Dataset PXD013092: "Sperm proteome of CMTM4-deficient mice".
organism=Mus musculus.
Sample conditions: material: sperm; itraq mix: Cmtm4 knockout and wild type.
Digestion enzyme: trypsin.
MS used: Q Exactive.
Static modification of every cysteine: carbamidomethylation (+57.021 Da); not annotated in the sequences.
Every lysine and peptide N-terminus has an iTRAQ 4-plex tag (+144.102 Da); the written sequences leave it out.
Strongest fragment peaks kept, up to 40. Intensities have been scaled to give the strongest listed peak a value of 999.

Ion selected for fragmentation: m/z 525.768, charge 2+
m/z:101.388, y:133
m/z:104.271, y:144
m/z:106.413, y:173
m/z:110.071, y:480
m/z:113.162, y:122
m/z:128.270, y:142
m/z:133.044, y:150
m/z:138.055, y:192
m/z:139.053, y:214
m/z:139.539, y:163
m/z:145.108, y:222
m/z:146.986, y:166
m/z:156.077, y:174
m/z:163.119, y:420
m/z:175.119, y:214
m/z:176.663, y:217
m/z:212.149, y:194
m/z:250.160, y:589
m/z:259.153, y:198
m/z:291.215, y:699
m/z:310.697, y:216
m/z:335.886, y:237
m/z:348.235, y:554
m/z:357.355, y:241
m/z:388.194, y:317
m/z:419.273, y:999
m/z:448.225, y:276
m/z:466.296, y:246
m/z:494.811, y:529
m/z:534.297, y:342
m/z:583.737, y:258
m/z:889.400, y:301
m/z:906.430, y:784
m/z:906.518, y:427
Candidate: NEEDAGK [0.99]
Theoretical neutral mass: 1049.5233 Da | Protein: Heterogeneous nuclear ribonucleoprotein A/B (Hnrnpab, Q99020) | Protein's organism: Mus musculus | Precursor neutral mass: 1049.521 Da | Order not fixed by the main ion series: none
Peak identities:
419.27	y3
291.22	y1
348.24	y2
534.30	y4
388.19	b2
145.11	tag ion
259.15	b1